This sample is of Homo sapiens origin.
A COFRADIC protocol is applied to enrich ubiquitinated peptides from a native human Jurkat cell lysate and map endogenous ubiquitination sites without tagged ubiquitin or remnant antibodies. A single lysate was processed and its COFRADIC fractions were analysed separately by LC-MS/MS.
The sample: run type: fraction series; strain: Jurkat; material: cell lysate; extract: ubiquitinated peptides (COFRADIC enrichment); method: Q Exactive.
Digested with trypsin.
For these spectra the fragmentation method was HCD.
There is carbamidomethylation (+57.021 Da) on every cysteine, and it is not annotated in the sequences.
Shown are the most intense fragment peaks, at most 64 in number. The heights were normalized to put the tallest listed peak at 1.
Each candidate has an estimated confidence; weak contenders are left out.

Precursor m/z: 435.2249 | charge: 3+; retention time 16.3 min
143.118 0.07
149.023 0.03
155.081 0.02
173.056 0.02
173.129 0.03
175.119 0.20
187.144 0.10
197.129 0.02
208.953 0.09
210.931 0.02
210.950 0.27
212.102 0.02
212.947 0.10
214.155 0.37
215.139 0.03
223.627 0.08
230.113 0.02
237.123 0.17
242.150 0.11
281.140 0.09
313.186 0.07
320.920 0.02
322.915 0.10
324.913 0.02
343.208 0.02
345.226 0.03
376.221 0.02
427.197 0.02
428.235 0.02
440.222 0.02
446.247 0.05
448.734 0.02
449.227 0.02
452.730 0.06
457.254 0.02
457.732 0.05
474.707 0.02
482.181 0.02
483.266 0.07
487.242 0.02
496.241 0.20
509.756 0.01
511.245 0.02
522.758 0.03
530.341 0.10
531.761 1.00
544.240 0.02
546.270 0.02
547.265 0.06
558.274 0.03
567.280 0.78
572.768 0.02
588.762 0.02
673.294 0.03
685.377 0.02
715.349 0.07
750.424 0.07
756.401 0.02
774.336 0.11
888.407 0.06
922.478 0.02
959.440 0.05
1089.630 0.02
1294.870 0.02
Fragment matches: 175.119 y1, 446.247 y3, 223.627 y3++, 281.140 y4++, 452.730 y7++, 496.241 y8++, 531.761 y9++, 567.280 y10++, 242.150 b2, 313.186 b3, 428.235 y3-H2O, 673.294 y5-NH3, 774.336 y6-NH3, 487.242 y8-H2O++, 522.758 y9-H2O++, 558.274 y10-H2O++, 143.118 a1, 214.155 a2, 187.144 LT-CO internal, 197.129 LT-H2O internal, 212.102 AAS-H2O internal, 215.139 LT internal, 230.113 AAS internal
Ranked matches:
#1 [+42.0106]-KAASLTEDRDR [0.90]
#2 K[+42.0106]AASLTEDRDR [0.10]
Same sequence; the site is what is uncertain.
Modifications: acetylation on the N-terminus
Chemical formula: C52H90N18O21
Mass error: +0.1 ppm